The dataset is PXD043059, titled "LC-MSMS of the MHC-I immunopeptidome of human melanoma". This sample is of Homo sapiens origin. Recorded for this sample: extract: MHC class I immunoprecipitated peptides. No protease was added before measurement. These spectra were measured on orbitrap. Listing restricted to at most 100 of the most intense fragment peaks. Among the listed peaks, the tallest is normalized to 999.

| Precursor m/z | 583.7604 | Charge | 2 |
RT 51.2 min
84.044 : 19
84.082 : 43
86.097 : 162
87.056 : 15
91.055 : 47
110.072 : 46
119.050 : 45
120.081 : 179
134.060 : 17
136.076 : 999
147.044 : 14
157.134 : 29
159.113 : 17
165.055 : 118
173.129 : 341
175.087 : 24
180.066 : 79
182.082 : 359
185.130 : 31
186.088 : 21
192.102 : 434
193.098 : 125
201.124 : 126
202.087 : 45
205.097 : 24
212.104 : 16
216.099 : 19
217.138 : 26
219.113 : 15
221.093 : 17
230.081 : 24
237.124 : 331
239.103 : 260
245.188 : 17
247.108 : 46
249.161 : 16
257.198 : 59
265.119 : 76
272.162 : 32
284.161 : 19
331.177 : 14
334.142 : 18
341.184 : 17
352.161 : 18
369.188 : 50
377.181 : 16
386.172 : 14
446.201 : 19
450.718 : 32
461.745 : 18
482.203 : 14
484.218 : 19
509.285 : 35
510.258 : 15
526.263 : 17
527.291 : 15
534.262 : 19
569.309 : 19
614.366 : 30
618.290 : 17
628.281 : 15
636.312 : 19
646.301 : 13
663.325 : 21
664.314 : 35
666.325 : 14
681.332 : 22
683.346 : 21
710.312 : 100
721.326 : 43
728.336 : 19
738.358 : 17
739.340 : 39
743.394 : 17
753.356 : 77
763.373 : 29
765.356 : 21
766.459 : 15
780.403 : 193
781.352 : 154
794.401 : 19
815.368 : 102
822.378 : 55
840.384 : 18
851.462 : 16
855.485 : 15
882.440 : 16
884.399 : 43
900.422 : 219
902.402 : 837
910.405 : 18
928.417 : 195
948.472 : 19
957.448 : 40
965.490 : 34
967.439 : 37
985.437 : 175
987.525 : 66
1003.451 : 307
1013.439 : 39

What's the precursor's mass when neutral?
1165.506 Da, the result of (m/z minus 1.00728) times 2.

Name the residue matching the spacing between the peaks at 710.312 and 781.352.
The separation is 71.040, consistent with alanine (A) at residue mass 71.037.

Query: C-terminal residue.
Tyrosine, written Y.

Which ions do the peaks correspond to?
182.082 (y(1)+ +Y); 239.103 (y(2)+ +G); 386.172 (y(3)+ +F); 728.336 (y(6)+ +RDA); 815.368 (y(7)+ +S); 902.402 (y(8)+ +S); 1003.451 (y(9)+ +T); 265.119 (b(2)+ +YT); 710.312 (b(6)+); 781.352 (b(7)+ +A); 928.417 (b(8)+ +F); 985.437 (b(9)+ +G); 221.093 (y(2)-H2O+); 884.399 (y(8)-H2O+); 247.108 (b(2)-H2O+); 334.142 (b(3)-H2O+); 910.405 (b(8)-H2O+); 967.439 (b(9)-H2O+); 484.218 (b(9)-H2O++); 237.124 (a(2)+); 753.356 (a(7)+); 900.422 (a(8)+); 957.448 (a(9)+); 205.097 (int. FG); 219.113 (int. AF); 446.201 (int. SSRD); 120.081 (Imm-F); 136.076 (Imm-Y)

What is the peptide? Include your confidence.
YTSSRDAFGY (prob. 99%)